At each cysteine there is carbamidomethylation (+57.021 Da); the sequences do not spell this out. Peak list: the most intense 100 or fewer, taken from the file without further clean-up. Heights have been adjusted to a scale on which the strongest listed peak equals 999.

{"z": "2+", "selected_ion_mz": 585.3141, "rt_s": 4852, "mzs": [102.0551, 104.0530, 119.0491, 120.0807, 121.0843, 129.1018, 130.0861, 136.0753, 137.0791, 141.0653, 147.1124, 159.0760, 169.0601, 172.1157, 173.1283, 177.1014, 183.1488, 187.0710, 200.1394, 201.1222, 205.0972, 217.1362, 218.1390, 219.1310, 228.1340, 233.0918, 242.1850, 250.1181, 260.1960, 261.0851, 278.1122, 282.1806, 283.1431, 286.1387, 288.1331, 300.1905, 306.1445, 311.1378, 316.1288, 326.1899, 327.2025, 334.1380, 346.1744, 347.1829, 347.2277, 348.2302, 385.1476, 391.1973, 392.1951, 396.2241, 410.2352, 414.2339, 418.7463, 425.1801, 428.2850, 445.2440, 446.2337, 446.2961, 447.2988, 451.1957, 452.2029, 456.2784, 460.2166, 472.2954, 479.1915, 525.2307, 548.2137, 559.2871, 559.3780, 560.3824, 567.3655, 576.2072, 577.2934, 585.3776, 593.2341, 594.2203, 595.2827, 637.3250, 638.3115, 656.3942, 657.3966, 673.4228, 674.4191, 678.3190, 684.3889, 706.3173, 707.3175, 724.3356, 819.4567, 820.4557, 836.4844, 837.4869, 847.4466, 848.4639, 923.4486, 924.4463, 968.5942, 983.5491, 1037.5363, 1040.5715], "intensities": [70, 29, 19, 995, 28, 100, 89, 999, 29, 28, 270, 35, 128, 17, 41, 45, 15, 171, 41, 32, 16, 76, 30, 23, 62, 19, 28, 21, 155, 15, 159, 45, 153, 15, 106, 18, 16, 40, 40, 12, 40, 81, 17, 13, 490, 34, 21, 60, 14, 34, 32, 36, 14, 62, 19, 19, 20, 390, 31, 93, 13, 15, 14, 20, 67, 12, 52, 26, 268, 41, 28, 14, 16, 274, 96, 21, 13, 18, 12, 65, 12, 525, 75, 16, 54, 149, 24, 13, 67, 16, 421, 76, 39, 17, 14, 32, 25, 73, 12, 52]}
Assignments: 147.11 (y1), 260.20 (y2), 347.23 (y3), 446.30 (y4), 559.38 (y5), 673.42 (y6), 836.48 (y7), 418.75 (y7(2+)), 983.55 (y8), 1040.57 (y9), 187.07 (b2), 334.14 (b3), 129.10 (y1-H2O), 130.09 (y1-NH3), 242.19 (y2-H2O), 428.29 (y4-H2O), 656.39 (y6-NH3), 819.46 (y7-NH3), 410.24 (y7-NH3(2+)), 169.06 (b2-H2O), 316.13 (b3-H2O), 479.19 (b4-H2O), 593.23 (b5-H2O), 594.22 (b5-NH3), 706.32 (b6-H2O), 102.06 (a1), 159.08 (a2), 306.14 (a3), 173.13 (internal SL-CO), 177.10 (internal GF-CO), 200.14 (internal NI-CO), 201.12 (internal SL), 205.10 (internal GF), 228.13 (internal NI), 250.12 (internal YN-CO), 278.11 (internal YN), 282.18 (internal IVS-H2O), 283.14 (internal FY-CO), 300.19 (internal IVS), 311.14 (internal FY), 327.20 (internal NIV), 391.20 (internal YNI), 414.23 (internal NIVS), 425.18 (internal FYN), 120.08 (immonium F), 136.08 (immonium Y), 121.08 (immonium F M+1), 137.08 (immonium Y M+1), 348.23 (y3 M+1), 447.30 (y4 M+1), 560.38 (y5 M+1), 657.40 (y6-NH3 M+1), 707.32 (b6-H2O M+1), 820.46 (y7-NH3 M+1), 837.49 (y7 M+1)
Leading candidate: EGFYNIVSLK
Estimated probability: 99%
Molecular formula: C55H84N12O16 | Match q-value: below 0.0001 | Measured neutral mass: 1168.614 Da | Order not shown by the fragments: none

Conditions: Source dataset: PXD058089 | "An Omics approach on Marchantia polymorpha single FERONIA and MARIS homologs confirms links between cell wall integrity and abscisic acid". The sample comes from Marchantia polymorpha. For digestion, trypsin was used. Fragmentation was carried out by HCD, with Q Exactive Plus as the instrument.